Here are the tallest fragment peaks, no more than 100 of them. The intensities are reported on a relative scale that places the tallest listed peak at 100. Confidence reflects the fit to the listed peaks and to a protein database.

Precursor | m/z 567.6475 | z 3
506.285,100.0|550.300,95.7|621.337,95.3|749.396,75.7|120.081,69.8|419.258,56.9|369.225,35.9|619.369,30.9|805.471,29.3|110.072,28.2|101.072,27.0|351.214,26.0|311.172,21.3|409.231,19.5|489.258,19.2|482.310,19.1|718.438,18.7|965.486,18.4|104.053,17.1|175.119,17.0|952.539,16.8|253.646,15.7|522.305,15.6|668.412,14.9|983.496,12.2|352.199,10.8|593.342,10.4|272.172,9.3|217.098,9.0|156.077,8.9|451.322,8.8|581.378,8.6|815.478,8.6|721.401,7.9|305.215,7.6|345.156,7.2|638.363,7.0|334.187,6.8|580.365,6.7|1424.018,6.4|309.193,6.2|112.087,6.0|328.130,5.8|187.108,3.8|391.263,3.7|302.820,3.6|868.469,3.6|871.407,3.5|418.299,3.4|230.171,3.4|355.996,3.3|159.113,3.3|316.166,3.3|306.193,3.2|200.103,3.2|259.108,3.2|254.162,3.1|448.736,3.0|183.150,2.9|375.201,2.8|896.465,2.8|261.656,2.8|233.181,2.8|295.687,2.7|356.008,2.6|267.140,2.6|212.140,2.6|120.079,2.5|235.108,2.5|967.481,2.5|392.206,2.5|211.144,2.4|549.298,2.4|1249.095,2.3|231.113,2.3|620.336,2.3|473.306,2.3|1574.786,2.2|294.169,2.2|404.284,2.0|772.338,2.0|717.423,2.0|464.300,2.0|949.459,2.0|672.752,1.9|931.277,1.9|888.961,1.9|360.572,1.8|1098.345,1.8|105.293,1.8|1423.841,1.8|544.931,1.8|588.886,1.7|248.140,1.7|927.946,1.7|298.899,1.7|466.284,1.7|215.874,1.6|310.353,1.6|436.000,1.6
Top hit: [TMTpro]-NMAQFSVLPPRH
How sure: almost certain, 99%
Other contenders: n/a
Mods: a TMTpro tag on the N-terminus | Molecular formula: C70[13C]7H122N20[15N]2O19S | Monoisotopic mass: 1699.9153 Da | Mass error: +3.2 ppm | Matched intensity: 74% | Backbone bonds with an ion: 10 of 11 | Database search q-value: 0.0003 | Taxon: Mus musculus | Residues the ladder does not order: P10-R11
Assigned peaks:
- imm. Q, 101.07
- imm. M, 104.05
- imm. H, 110.07
- imm. R-NH3, 112.09
- imm. F, 120.08
- y(1), 156.08
- internal SV-CO, 159.11
- internal LP-CO, 183.15
- internal SV, 187.11
- internal AQ, 200.10
- internal LP, 211.14
- internal FS-H2O, 217.10
- internal FS, 235.11
- y(4)++, 253.65
- internal PR, 254.16
- y(2)-H2O, 294.17
- whole tag, 305.22
- internal PPR, 351.21
- a(1), 391.26
- y(3)-NH3, 392.21
- y(3), 409.23
- b(1), 419.26
- internal LPPR, 464.30
- y(4)-NH3, 489.26
- y(4), 506.29
- a(2), 522.31
- b(2), 550.30
- a(3), 593.34
- y(5), 619.37
- b(3), 621.34
- y(6), 718.44
- a(4), 721.40
- b(4), 749.40
- y(7), 805.47
- a(5), 868.47
- b(5), 896.47
- y(8), 952.54
- b(6)-H2O, 965.49
- b(6), 983.50

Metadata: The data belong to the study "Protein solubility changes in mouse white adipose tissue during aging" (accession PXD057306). The origin of the sample is Mus musculus. The sample: run type: fraction series; material: white adipose tissue; fraction: basic pH reverse phase fraction 40. The digest was prepared with trypsin. Note that the data were acquired on Q Exactive HF with HCD fragmentation.